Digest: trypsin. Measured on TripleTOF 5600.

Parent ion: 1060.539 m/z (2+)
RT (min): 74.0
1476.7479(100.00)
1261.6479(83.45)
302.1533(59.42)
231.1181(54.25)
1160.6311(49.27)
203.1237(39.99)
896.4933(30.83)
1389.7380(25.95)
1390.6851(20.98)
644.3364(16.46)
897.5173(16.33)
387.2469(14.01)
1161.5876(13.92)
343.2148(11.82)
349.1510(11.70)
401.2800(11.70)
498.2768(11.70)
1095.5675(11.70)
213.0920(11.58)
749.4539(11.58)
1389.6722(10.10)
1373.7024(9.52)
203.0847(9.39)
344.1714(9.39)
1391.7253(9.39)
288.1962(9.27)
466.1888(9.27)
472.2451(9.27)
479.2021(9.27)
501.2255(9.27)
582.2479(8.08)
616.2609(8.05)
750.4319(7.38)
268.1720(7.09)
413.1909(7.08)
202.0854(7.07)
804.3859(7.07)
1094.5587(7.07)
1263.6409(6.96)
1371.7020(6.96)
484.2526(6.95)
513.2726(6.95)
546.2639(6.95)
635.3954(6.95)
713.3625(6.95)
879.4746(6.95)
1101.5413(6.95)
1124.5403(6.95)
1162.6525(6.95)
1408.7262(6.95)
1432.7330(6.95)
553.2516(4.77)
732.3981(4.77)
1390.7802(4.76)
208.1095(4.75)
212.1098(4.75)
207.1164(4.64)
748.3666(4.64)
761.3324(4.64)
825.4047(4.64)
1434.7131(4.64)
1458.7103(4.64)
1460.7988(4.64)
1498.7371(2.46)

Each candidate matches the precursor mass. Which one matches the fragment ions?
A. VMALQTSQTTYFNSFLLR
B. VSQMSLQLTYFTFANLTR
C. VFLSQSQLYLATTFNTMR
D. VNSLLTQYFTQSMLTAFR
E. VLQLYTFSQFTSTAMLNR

VMALQTSQTTYFNSFLLR, choice A.

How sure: fairly confident, 90%
Peak annotations: internal MA at 203.08, a(2) at 203.12, b(2) at 231.12, b(3) at 302.15, internal FNS at 349.15, y(3) at 401.28, y(5) at 635.40, b(6) at 644.34, b(7)-H2O at 713.36, y(6)-NH3 at 732.40, y(7)-NH3 at 879.47, y(7) at 896.49, y(9) at 1160.63, y(10) at 1261.65, y(11)-H2O at 1371.70, y(11) at 1389.74, y(12)-H2O at 1458.71, y(12) at 1476.75